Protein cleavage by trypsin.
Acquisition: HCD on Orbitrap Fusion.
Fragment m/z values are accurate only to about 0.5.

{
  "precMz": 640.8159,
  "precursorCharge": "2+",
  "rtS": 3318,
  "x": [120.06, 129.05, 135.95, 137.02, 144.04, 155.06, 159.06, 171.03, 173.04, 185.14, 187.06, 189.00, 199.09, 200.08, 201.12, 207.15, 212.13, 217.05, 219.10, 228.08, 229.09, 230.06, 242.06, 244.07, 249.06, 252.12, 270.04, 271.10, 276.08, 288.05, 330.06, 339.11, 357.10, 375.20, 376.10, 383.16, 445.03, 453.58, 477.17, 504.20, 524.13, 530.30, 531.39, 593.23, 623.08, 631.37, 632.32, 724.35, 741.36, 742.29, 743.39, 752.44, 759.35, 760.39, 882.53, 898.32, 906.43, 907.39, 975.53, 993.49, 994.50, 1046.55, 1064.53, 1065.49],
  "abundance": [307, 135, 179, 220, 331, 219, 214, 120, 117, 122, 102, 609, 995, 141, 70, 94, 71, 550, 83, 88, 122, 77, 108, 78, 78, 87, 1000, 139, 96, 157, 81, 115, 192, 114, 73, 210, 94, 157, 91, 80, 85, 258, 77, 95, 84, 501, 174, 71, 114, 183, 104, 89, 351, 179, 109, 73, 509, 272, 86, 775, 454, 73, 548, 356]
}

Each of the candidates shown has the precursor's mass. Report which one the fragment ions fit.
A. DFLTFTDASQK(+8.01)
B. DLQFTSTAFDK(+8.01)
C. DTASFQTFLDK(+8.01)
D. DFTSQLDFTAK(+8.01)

DTASFQTFLDK(+8.01), candidate C.

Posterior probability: 99%
What each peak is: 270.04: y2 or b3-H2O, 199.09: b2-H2O, 993.49: y8, 189.00: a2, 217.05: b2, 1064.53: y9, 906.43: y7, 631.37: y5, 994.50: y8 iso1, 1065.49: y9 iso1, 759.35: y6, 120.06: immonium F, 907.39: y7 iso1, 530.30: y4, 137.02: y1-H2O, 155.06: y1, 383.16: y3, 357.10: b4-H2O, 760.39: y6 iso1, 632.32: y5 iso1, 288.05: b3, 375.20: b4, 741.36: y6-H2O, 252.12: y2-H2O, 504.20: b5-H2O, 531.39: y4 iso1, 1046.55: y9-H2O, 898.32: b8